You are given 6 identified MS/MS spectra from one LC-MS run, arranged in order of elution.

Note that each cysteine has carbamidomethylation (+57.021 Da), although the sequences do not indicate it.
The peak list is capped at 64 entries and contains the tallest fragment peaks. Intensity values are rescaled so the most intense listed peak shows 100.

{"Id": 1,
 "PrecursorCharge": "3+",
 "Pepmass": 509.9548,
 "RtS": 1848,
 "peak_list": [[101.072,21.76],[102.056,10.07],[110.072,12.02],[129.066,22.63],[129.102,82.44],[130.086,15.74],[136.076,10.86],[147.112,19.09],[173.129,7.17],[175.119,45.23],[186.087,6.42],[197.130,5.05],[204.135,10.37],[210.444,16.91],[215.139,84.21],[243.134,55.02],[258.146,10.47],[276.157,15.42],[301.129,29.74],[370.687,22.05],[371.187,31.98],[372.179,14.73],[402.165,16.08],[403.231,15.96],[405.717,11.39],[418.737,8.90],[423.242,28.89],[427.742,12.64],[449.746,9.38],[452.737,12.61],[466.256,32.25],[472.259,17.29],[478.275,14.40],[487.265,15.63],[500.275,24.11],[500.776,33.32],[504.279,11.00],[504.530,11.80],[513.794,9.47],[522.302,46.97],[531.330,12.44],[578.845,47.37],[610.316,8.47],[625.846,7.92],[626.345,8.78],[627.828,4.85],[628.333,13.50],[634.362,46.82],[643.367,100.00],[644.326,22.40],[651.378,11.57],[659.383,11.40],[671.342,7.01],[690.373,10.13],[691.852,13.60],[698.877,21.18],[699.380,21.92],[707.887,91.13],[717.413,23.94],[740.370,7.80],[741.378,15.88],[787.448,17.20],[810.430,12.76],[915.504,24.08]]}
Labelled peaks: 101.072 is imm(Q) | 102.056 is imm(E) | 175.119 is y1 | 215.139 is a2 | 243.134 is b2 | 372.179 is b3 | 403.231 is y3 | 449.746 is y7-NH3²⁺ | 472.259 is y11³⁺ | 500.275 is internal EELK | 504.279 is parent-NH3³⁺ | 513.794 is y8-NH3²⁺ | 522.302 is y8²⁺ | 531.330 is y4 | 578.845 is y9²⁺ | 634.362 is y10-H2O²⁺ | 643.367 is y10²⁺ | 659.383 is y5 | 698.877 is y11-H2O²⁺ | 699.380 is y11-NH3²⁺ | 707.887 is y11²⁺ | 787.448 is y6 | 915.504 is y7
Peptide candidates:
#1 LEELKQQQKLDR - 99%
Chemical formula: C65H114N20O22; Matched intensity: 53%; Bond coverage: 10 of 11; Neutral mass: 1526.843 Da

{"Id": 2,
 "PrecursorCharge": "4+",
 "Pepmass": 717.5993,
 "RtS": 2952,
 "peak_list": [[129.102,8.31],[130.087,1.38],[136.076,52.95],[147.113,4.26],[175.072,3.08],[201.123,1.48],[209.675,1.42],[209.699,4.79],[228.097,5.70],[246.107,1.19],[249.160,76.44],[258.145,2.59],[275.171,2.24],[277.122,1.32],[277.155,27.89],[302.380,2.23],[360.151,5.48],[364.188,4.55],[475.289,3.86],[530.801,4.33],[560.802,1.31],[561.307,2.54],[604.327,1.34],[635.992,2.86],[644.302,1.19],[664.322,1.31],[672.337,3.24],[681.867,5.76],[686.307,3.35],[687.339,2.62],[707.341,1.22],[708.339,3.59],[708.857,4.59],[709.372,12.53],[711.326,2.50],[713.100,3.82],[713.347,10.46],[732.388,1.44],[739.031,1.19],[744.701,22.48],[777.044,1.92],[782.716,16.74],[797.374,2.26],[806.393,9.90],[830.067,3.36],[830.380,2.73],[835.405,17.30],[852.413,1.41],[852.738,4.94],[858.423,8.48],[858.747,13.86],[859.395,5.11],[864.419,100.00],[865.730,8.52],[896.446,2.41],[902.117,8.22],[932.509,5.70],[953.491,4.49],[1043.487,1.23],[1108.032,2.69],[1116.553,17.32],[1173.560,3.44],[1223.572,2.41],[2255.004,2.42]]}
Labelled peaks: 129.102 is y1-H2O | 130.087 is y1-NH3 | 136.076 is imm(Y) | 147.113 is y1 | 175.072 is internal SS | 201.123 is internal LS | 228.097 is internal SSA-H2O | 246.107 is internal SSA | 249.160 is a2 | 258.145 is y2-NH3 | 275.171 is y2 | 277.155 is b2 | 360.151 is internal SSAN | 364.188 is b3 | 475.289 is y4 | 530.801 is y9²⁺ | 604.327 is y5 | 635.992 is y17³⁺ | 672.337 is y12-NH3²⁺ | 713.100 is parent-H2O⁴⁺ | 713.347 is parent-NH3⁴⁺ | 732.388 is y6 | 744.701 is y20³⁺ | 782.716 is y21³⁺ | 806.393 is y22³⁺ | 830.380 is b8-NH3 | 835.405 is y23³⁺ | 864.419 is y24³⁺ | 902.117 is y25³⁺ | 932.509 is y8 | 953.491 is y17²⁺ | 1108.032 is y20-NH3²⁺ | 1116.553 is y20²⁺ | 1173.560 is y21²⁺
Peptide candidates:
#1 YLSSANPNDNRTSSNADKSLQESLQK - 99%
Chemical formula: C117H191N37O47; Matched intensity: 80%; Bond coverage: 14 of 25; Neutral mass: 2866.368 Da

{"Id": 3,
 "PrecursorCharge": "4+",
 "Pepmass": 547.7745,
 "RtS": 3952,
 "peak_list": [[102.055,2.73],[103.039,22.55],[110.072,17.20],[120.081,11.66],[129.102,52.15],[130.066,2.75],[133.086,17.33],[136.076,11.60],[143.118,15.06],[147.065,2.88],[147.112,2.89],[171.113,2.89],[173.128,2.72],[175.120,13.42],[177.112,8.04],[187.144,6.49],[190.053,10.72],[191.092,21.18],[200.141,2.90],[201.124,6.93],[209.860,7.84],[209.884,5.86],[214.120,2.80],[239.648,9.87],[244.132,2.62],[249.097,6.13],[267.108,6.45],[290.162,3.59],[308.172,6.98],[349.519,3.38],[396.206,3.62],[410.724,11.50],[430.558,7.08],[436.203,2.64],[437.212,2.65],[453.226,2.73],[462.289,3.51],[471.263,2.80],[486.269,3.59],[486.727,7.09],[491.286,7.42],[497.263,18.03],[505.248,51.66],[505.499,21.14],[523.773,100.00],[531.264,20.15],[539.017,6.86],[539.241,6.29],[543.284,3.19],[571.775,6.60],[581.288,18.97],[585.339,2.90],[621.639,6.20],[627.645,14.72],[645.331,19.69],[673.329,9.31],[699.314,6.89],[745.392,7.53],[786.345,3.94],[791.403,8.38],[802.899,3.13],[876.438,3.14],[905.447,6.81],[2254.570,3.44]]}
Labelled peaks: 102.055 is imm(E) | 110.072 is imm(H) | 120.081 is imm(F) | 143.118 is a2 | 171.113 is b2 | 173.128 is internal SL-CO | 175.120 is y1 | 201.124 is internal SL | 214.120 is internal VN | 239.648 is y3²⁺ | 249.097 is internal HE-H2O | 267.108 is internal HE | 290.162 is b3-H2O | 308.172 is b3 | 349.519 is y8³⁺ | 410.724 is y6²⁺ | 430.558 is y10³⁺ | 437.212 is b4 | 497.263 is y12³⁺ | 505.248 is y16⁴⁺ | 505.499 is y16⁴⁺ 13C | 523.773 is y8²⁺ | 571.775 is b10²⁺ | 581.288 is y9²⁺ | 627.645 is y15³⁺ | 645.331 is y10²⁺ | 673.329 is y16³⁺ | 699.314 is b6 | 745.392 is y12²⁺ | 786.345 is b7 | 802.899 is y13²⁺ | 876.438 is y14²⁺
Peptide candidates:
#1 GLHEFDSLKDPEVNEFRR - 99%
Chemical formula: C96H146N28O31; Matched intensity: 60%; Bond coverage: 12 of 17; Neutral mass: 2187.069 Da

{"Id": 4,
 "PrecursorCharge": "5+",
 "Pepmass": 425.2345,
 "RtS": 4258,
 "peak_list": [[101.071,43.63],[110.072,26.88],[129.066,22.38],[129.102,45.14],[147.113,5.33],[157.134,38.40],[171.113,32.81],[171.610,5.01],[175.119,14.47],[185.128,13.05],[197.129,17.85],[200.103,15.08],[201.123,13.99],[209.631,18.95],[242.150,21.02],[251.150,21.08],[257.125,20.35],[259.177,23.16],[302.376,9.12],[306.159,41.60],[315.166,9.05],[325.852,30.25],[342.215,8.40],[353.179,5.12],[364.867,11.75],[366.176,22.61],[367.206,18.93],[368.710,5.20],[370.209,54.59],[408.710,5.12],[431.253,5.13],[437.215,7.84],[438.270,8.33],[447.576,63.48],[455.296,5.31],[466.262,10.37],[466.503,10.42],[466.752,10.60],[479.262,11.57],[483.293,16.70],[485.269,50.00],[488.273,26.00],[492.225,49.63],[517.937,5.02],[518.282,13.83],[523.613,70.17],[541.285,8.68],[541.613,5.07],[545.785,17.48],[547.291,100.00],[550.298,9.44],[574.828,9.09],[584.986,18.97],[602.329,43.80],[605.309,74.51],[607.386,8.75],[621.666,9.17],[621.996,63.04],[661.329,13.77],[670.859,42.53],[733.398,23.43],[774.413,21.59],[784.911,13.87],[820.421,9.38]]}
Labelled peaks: 101.071 is imm(Q) | 110.072 is imm(H) | 129.066 is internal GA | 157.134 is internal LA-CO | 171.113 is b2 | 175.119 is y1 | 185.128 is internal LA | 200.103 is internal AQ | 242.150 is b3 | 251.150 is internal LH | 257.125 is internal GAQ | 306.159 is y2 | 325.852 is y8³⁺ | 342.215 is a4 | 353.179 is b4-NH3 | 366.176 is internal DLH | 367.206 is y6²⁺ | 370.209 is b4 | 431.253 is y7²⁺ | 437.215 is internal ADLH | 447.576 is y11³⁺ | 455.296 is a5 | 466.262 is b5-NH3 | 479.262 is internal DLHL | 483.293 is b5 | 485.269 is y12³⁺ | 488.273 is y8²⁺ | 492.225 is y4 | 523.613 is y13³⁺ | 545.785 is y9²⁺ | 547.291 is y14³⁺ | 584.986 is y15³⁺ | 602.329 is y10²⁺ | 605.309 is y5 | 670.859 is y11²⁺ | 733.398 is y6 | 784.911 is y13²⁺
Peptide candidates:
#1 LGAQLADLHLDNKKLGEMR - 99%
Chemical formula: C91H156N28O28S; Matched intensity: 75%; Bond coverage: 16 of 18; Neutral mass: 2121.136 Da

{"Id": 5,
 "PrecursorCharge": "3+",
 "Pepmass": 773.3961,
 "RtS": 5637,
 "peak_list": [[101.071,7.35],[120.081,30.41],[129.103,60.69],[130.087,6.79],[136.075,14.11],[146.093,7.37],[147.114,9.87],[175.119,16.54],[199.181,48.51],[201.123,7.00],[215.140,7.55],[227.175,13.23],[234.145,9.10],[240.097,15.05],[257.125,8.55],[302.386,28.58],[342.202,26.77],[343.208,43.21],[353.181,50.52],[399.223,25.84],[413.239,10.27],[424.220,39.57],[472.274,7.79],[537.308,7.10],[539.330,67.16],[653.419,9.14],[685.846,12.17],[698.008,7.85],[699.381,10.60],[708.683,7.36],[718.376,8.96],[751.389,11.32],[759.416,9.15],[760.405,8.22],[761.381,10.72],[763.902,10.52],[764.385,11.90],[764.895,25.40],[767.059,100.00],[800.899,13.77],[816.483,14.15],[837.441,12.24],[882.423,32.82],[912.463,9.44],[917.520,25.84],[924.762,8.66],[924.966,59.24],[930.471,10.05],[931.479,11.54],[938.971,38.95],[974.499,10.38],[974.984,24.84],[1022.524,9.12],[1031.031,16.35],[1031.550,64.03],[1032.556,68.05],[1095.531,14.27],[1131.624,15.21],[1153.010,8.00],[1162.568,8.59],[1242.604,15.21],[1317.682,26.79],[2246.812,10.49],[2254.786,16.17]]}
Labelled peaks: 101.071 is a1 | 120.081 is imm(F) | 129.103 is y1-H2O | 130.087 is y1-NH3 | 136.075 is imm(Y) | 147.114 is y1 | 234.145 is y2 | 240.097 is b2-NH3 | 257.125 is b2 | 353.181 is b3-NH3 | 424.220 is b4-NH3 | 537.308 is b5-NH3 | 685.846 is y11²⁺ | 699.381 is b6-H2O | 767.059 is parent-H2O³⁺ | 800.899 is y13²⁺ | 837.441 is y7 | 882.423 is y14²⁺ | 930.471 is b8-NH3 | 931.479 is b8-NH3 13C | 938.971 is y15²⁺ | 974.499 is y16²⁺ | 1022.524 is y17-NH3²⁺ | 1031.031 is y17²⁺ | 1095.531 is y9 | 1242.604 is y10
Peptide candidates:
#1 QQLALYTEKFEEFQNTLSK at M+1 - 90%
Chemical formula: C105H161N25O34; Matched intensity: 42%; Bond coverage: 11 of 18; Neutral mass: 2317.166 Da (M+1 peak)

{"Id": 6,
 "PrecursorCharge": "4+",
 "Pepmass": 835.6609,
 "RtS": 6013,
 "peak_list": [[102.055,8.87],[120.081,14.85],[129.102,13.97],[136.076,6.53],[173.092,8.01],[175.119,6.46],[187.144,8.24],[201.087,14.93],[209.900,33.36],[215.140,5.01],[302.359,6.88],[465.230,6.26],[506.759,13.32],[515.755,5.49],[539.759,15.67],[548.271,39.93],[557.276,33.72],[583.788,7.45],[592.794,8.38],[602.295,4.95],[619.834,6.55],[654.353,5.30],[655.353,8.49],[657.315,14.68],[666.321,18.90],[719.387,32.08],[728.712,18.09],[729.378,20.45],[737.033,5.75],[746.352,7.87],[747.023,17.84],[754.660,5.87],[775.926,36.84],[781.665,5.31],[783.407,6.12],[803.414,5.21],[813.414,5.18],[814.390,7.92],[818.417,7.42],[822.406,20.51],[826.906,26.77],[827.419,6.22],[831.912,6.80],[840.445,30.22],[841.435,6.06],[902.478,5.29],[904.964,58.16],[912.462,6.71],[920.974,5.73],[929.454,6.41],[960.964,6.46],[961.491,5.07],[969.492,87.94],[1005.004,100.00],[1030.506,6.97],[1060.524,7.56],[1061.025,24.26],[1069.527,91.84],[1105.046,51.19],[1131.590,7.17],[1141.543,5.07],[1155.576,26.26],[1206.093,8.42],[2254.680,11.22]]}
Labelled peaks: 102.055 is imm(E) | 173.092 is internal TA | 175.119 is y1 | 187.144 is internal LT-CO | 201.087 is internal AE | 215.140 is internal LT | 465.230 is b8²⁺ | 515.755 is b9²⁺ | 557.276 is b10-H2O²⁺ | 592.794 is b11-H2O²⁺ | 619.834 is y10²⁺ | 655.353 is y11²⁺ | 657.315 is b12-H2O²⁺ | 666.321 is b12²⁺ | 719.387 is y12²⁺ | 737.033 is y19³⁺ | 775.926 is y13²⁺ | 840.445 is y14²⁺ | 904.964 is y15²⁺ | 929.454 is b8 | 969.492 is y16²⁺ | 1005.004 is y17²⁺ | 1030.506 is b9 | 1060.524 is y18-H2O²⁺ | 1069.527 is y18²⁺ | 1105.046 is y19²⁺ | 1155.576 is y20²⁺ | 1206.093 is y21²⁺
Peptide candidates:
#1 QAKTELEETTAEAEEEIQALTAHRDEIQR - 90%
Chemical formula: C138H227N41O55; Matched intensity: 63%; Bond coverage: 13 of 28; Neutral mass: 3338.614 Da

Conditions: Species: Homo sapiens. Digestion enzyme: trypsin. Which fragmentation method? HCD.